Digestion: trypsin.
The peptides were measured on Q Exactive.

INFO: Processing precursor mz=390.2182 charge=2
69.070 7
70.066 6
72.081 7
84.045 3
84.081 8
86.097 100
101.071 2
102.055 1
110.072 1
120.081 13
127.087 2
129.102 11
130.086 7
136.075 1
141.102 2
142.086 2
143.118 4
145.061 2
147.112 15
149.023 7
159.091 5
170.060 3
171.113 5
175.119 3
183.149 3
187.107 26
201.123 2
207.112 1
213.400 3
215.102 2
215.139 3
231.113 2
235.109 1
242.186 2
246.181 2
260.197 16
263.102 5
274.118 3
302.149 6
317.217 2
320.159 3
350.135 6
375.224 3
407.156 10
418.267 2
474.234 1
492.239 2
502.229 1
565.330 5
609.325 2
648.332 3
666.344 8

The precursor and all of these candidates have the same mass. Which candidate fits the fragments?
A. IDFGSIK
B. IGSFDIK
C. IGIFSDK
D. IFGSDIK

B = IGSFDIK. Tally of matched b and y ions: 3 for A, 6 for B, 4 for C and 4 for D.

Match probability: 0.98
Annotated peaks: 84.08: K-NH3 immonium | 86.10: L/I immonium | 120.08: F immonium | 129.10: y1-H2O | 130.09: y1-NH3 | 143.12: a2 | 145.06: int(GS) | 147.11: y1 | 171.11: b2 | 207.11: int(SF-CO) | 235.11: int(SF) | 242.19: y2-H2O | 260.20: y2 | 263.10: int(FD) | 350.14: int(SFD) | 375.22: y3 | 407.16: int(GSFD) | 502.23: b5-H2O | 609.33: y5 | 648.33: y6-H2O | 666.34: y6